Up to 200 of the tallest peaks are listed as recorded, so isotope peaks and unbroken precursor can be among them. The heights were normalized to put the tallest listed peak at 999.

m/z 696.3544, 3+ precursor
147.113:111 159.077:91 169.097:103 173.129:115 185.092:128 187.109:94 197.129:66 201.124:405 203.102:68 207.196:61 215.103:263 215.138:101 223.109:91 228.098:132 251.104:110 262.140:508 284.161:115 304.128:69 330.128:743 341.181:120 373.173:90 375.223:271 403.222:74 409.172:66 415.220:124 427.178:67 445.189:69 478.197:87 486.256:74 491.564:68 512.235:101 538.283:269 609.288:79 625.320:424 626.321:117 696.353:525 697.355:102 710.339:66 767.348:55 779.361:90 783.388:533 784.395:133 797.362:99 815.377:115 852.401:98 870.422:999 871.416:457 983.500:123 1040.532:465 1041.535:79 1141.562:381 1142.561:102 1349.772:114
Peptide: VDDITTTSITGLSSASYIDK (confident, 99%)
PTMs: none | Elemental formula: C89H147N21O36 | Monoisotopic mass: 2086.0318 Da | Protein: Glucose-6-phosphate 1-epimerase (SMACR_04833, A0A8S8ZRA4) | Residues: 212-231 | Organism: Sordaria macrospora
Fragment matches: 870.42: y8; 330.13: b3; 783.39: y7; 696.35: precursor^3; 262.14: y2; 1040.53: y10; 625.32: y5; 201.12: int. SI; 1141.56: y11; 375.22: y3; 538.28: y4; 215.10: b2; 784.40: y7+i; 185.09: int. TT-18; 983.50: y9; 626.32: y5+i; 815.38: b8-18; 173.13: int. SI-28; 147.11: y1; 251.10: int. SY; 1142.56: y11+i; 215.14: int. IT; 852.40: y8-18; 187.11: a2; 159.08: int. TG; 223.11: int. SY-28; 1041.54: y10+i; 403.22: int. TTSI; 203.10: int. TT; 409.17: int. SASY; 197.13: int. IT-18

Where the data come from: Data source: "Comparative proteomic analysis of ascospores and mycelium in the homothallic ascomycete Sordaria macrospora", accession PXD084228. The sample was sourced from Sordaria macrospora. The sample: genotype: wild type; medium: SWG medium. Enzyme: trypsin. Fragment spectra were generated by HCD and measured on Q Exactive HF.